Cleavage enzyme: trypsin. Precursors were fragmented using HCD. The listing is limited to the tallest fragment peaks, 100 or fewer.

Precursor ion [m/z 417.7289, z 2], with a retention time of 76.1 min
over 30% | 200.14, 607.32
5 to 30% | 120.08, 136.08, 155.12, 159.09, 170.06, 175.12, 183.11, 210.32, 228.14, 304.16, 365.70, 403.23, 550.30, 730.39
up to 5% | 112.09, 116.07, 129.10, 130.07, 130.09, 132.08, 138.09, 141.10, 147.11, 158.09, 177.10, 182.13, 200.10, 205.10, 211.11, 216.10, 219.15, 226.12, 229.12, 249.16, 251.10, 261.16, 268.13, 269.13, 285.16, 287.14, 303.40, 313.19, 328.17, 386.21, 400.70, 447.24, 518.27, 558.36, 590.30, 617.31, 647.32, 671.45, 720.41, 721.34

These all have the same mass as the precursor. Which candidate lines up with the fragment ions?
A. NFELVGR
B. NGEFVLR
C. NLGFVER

C
For the b and y ions, the match counts are 2 for A, 2 for B and 8 for C.

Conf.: near certain, 99%
Explained peaks:
y1: 175.12
y2: 304.16
y3: 403.23
y4: 550.30
y5: 607.32
y6: 720.41
b2: 228.14
b3: 285.16
y1-17: 158.09
y2-17: 287.14
y3-17: 386.21
y5-17: 590.30
b2-17: 211.11
b3-17: 268.13
a2: 200.14
int. GF-28: 177.10
int. GF: 205.10
int. VE: 229.12
immonium R-17: 112.09
immonium F: 120.08